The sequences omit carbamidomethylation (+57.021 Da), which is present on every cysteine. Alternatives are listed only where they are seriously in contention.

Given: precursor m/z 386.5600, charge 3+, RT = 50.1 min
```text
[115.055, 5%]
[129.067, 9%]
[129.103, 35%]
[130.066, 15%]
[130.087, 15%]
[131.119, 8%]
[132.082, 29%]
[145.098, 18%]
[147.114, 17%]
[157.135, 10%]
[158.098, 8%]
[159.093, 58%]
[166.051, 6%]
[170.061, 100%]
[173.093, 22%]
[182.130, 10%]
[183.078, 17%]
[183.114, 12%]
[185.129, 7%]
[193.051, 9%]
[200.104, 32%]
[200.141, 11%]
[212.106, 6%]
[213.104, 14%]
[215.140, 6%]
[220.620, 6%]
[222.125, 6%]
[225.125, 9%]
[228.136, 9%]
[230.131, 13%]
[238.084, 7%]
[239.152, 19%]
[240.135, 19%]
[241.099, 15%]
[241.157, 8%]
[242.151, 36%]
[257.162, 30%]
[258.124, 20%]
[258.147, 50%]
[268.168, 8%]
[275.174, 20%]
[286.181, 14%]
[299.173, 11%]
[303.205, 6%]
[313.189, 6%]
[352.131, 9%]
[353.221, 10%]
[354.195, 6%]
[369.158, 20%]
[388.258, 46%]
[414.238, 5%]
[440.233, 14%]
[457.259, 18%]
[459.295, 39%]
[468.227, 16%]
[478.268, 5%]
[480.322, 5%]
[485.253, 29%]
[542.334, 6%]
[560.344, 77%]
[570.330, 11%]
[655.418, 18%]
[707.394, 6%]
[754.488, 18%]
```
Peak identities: 129.10 y1-H2O; 130.09 y1-NH3; 145.10 TA-CO internal; 147.11 y1; 157.14 AL-CO internal; 159.09 imm. W; 173.09 TA internal; 185.13 AL internal; 200.10 AQ internal; 200.14 QV-CO internal; 215.14 LT internal; 228.14 QV internal; 230.13 a2; 242.15 LQ internal; 257.16 y2-H2O; 258.12 b2; 258.15 y2-NH3; 268.17 LTA-H2O internal; 275.17 y2; 286.18 LTA internal; 299.17 AQV internal; 313.19 ALQ internal; 369.16 b3-NH3; 388.26 y3; 414.24 TALQ internal; 457.26 a4; 459.30 y4; 468.23 b4-NH3; 485.25 b4; 542.33 y5-H2O; 560.34 y5; 655.42 y6-H2O; 754.49 y7-H2O
Proposed sequence: WAQVLTALQK
Reliability: 0.90
Modified residues: none
Backbone bonds with an ion: 7 of 9
From protein: TBC1 domain family member 14 (TBC1D14, Q9P2M4)
Protein's organism: Homo sapiens
Precursor neutral mass: 1156.658 Da
Order taken from the database: W1-A2, Q3-V4

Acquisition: Source species: Homo sapiens. Digestion of the proteins employed trypsin. Fragmentation by HCD.